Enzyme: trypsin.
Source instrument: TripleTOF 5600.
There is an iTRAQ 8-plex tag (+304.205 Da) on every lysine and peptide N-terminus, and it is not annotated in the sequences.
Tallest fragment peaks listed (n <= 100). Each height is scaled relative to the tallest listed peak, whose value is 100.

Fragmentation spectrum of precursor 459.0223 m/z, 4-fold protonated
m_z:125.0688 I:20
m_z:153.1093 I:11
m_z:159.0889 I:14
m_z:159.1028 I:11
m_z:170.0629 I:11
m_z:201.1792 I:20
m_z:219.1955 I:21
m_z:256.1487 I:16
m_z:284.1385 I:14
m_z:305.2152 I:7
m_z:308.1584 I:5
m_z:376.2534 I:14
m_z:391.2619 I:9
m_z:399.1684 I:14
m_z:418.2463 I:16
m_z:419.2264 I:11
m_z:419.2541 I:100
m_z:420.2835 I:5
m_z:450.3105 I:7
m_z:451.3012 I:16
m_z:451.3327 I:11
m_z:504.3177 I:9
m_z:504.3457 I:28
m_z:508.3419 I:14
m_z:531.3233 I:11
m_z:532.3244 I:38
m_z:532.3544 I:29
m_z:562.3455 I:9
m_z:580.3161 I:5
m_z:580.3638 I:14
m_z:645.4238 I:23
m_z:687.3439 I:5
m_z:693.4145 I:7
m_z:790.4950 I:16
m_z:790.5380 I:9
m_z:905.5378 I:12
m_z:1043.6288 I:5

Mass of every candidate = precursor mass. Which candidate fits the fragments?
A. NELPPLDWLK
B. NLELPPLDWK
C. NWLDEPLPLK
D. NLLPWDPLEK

Answer: D
Matched b and y ion counts: 2 for A, 3 for B, 2 for C and 7 for D.

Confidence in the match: 0.99
Marked peaks:
  159.0889 immonium W
  256.1487 int PW-CO
  284.1385 int PW
  305.2152 whole tag
  391.2619 a1
  399.1684 int PWD
  419.2541 b1
  451.3327 y1
  504.3457 a2
  532.3544 b2
  562.3455 y2-H2O
  580.3638 y2
  645.4238 b3
  790.4950 y4
  905.5378 y5
  1043.6288 b6